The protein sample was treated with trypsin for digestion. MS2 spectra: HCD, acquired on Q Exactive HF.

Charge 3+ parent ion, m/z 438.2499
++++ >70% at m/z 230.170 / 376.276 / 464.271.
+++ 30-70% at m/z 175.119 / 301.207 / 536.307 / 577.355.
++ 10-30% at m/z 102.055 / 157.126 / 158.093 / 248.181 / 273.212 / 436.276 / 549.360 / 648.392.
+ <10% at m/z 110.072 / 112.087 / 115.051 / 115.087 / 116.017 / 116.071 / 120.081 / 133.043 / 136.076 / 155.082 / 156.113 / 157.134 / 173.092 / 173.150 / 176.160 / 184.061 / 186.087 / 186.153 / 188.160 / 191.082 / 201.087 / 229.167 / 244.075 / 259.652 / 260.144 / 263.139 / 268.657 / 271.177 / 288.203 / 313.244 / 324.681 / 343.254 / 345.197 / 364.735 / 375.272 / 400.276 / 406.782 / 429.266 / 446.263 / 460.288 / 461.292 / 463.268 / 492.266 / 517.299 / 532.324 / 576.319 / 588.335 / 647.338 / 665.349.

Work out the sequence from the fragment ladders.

Precursor at m/z 438.2499 and 3+, hence neutral mass 1311.728 Da.

y ions, from the C-terminus, starting at water plus a proton (19.018):
y1 376.276: +357.258 = K(+229.16)
y2 536.307: +160.031 = C(+57.02)
y3 665.349: +129.042 = E
Gap from the last y ion to MH+: 647.39 = an unread stretch

Reading from the N-terminal end, the b series starts at a proton (1.007):
b1 301.207: +300.200 = A with the terminal +229.16
b2 464.271: +163.064 = Y
b3 577.355: +113.084 = L/I
b4 648.392: +71.037 = A
Gap between the last b ion and the whole peptide (MH+, less water): 646.33 = an unread stretch

The spectrum matches [TMT6plex]-AYLAEC[Carbamidomethyl]K[TMT6plex], whose calculated mass is 1311.726 Da. These steps cannot tell L from I.

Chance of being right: 0.99
Peaks accounted for: 230.170 = cleaved tag | 464.271 = b2 | 376.276 = y1 | 301.207 = b1 | 577.355 = b3 | 536.307 = y2 | 436.276 = a2 | 273.212 = a1 | 102.055 = imm E | 648.392 = b4 | 549.360 = a3 | 133.043 = imm C(cam) | 136.076 = imm Y | 268.657 = y2++ | 647.338 = y3-H2O | 665.349 = y3 | 201.087 = internal AE | 173.092 = internal AE-CO | 260.144 = y2-NH3++ | 446.263 = b2-H2O